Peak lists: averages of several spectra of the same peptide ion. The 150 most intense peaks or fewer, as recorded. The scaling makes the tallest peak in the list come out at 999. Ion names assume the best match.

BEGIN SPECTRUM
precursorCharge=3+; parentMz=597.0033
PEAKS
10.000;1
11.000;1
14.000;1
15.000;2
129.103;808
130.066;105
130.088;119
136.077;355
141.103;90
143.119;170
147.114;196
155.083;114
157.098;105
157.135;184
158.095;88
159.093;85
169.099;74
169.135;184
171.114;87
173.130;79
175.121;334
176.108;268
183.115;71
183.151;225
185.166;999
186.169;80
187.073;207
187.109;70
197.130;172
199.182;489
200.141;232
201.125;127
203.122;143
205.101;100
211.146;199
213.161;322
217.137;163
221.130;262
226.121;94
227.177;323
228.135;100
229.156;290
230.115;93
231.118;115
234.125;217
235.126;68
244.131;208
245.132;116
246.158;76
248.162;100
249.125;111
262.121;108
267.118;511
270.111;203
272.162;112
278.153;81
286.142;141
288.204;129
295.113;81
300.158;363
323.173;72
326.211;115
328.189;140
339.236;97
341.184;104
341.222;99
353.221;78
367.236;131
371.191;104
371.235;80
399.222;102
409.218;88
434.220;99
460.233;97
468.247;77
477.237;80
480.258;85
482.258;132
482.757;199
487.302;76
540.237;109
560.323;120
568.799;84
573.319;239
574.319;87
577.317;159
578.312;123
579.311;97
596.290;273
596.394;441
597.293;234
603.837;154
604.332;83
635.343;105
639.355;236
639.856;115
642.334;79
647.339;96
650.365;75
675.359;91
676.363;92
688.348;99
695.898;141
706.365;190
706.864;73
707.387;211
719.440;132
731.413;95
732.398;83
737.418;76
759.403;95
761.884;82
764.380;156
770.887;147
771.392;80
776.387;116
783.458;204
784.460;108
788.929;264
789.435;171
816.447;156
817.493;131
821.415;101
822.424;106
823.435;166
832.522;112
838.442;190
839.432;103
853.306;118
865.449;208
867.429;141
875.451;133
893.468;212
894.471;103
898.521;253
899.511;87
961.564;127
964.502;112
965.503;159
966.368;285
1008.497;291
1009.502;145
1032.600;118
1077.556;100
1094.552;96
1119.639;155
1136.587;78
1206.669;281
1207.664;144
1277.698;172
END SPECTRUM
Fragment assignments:
147.114  y1+
248.162  y2+
719.440  y6+
832.522  y7+
961.564  y8+
1032.600  y9+
1119.639  y10+
560.323  y10++
1206.669  y11+
603.837  y11++
1277.698  y12+
639.355  y12++
695.898  y13++
731.413  y14++
788.929  y15++
213.161  b2+
328.189  b3+
399.222  b4+
129.103  y1-H2O+
130.088  y1-NH3+
706.365  b14-NH3++
185.166  a2+
371.235  a4+
272.162  internal LAS
286.142  internal VDA
300.158  internal DAL
371.191  internal DALA
186.169  a2+ M+1
604.332  y11++ M+1
639.856  y12++ M+1
706.864  b14-NH3++ M+1
789.435  y15++ M+1
1207.664  y11+ M+1
ID: LVDALASSAEIEKTLTK
ID confidence: 0.99
Modified residues: none
Elemental formula: C78H137N19O28
Monoisotopic mass: 1787.9880 Da
Share of listed intensity explained: 28%
Bond coverage: 12 of 16
Order not shown by the fragments: L1-V2, E12-L15

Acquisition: Source species: Escherichia coli. Precursors were fragmented using HCD.